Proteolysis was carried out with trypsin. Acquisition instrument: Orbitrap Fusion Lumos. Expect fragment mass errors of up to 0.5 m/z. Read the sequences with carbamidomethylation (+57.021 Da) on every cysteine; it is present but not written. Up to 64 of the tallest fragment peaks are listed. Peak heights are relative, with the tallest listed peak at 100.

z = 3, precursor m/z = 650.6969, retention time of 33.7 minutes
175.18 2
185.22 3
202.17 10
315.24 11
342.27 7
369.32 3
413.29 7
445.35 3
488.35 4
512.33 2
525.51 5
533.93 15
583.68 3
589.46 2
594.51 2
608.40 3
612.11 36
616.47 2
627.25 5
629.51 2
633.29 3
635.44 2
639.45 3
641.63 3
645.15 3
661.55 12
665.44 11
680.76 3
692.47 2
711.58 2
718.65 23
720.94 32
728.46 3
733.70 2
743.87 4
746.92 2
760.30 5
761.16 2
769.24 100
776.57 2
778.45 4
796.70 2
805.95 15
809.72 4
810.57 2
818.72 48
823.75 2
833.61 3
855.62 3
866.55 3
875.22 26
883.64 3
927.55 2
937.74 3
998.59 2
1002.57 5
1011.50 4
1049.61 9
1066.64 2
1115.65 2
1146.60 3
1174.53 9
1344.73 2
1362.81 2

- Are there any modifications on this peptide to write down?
  No reportable modification.

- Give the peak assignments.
  175.18 -> y1 +R | 488.35 -> y4 +LAE | 1066.64 -> y9 | 533.93 -> y9++ | 612.11 -> y11++ +GV | 661.55 -> y12++ +V | 718.65 -> y13++ +N | 769.24 -> y14++ +T | 818.72 -> y15++ +V | 875.22 -> y16++ +L | 202.17 -> b2 +SN | 315.24 -> b3 +L | 629.51 -> b6 +VTN | 728.46 -> b7 +V | 855.62 -> y7-NH3 | 1049.61 -> y9-NH3 | 665.44 -> b13-H2O++

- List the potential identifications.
  SNLVTNVGVPPIRDLAER
Confidence: 99%